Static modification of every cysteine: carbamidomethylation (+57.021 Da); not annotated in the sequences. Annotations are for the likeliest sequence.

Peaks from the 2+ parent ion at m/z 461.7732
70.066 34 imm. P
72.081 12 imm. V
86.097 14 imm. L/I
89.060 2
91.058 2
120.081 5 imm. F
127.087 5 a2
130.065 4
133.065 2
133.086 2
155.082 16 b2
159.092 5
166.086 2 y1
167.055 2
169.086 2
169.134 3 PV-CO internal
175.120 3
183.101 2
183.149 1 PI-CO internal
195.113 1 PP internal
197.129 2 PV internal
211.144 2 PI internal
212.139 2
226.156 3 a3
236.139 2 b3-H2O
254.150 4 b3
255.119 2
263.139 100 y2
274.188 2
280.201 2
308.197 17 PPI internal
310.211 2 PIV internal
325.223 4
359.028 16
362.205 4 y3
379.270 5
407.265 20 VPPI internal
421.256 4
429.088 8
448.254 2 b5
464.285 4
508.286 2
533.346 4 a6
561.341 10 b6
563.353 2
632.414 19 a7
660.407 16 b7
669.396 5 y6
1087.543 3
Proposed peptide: GPVPPIVPF 0.99
Modifications: none
Matched intensity: 79%
Cleavages seen: 6 of 8
Protein: NAD(H) kinase 1 (NADK1, Q56YN3)
Residues: 303-311
Precursor neutral mass: 921.532 Da
Stretches of unproven order: G1-P2

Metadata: The sample was sourced from Arabidopsis thaliana. Digested with trypsin. Instrument = Q Exactive HF. Fragment peaks have been charge-reduced to 1+ wherever their charge could be determined.